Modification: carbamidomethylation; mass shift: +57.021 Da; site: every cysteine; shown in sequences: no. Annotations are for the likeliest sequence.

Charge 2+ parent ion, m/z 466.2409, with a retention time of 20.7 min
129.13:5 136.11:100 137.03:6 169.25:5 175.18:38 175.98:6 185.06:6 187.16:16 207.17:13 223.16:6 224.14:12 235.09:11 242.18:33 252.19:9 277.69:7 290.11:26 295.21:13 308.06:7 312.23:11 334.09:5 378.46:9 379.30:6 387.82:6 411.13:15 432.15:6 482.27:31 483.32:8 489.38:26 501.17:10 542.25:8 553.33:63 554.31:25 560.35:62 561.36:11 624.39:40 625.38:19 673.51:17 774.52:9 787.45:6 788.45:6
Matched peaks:
175.18: y1
312.23: y2
411.13: y3
482.27: y4
553.33: y5
624.39: y6
787.45: y7
308.06: b3
295.21: y2-NH3
290.11: b3-H2O
432.15: b5-H2O
136.11: immonium Y
483.32: y4 M+1
554.31: y5 M+1
625.38: y6 M+1
Match: GSYAAAVHR (0.99)
Mods: none | Molecular formula: C40H62N14O12 | Calculated monoisotopic mass: 930.4672 Da | Cleavages seen: 7 of 8 | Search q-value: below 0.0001 | Source protein: Transferase (MSMEI_2967, I7G8A2) | Protein positions: 134-142 | Taxon: Mycolicibacterium smegmatis | Measured neutral mass: 930.467 Da | Residues the ladder does not order: G1-S2

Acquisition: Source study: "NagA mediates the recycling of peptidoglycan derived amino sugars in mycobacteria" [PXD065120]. Origin (species): Mycolicibacterium smegmatis. Recorded for this sample: material: whole cells; medium: Middlebrook 7H9; time: mid-exponential phase (OD600 0.8); genotype: nagA deletion mutant. Protease used: trypsin. Which instrument? Orbitrap Fusion. Fragment m/z values are accurate only to about 0.5.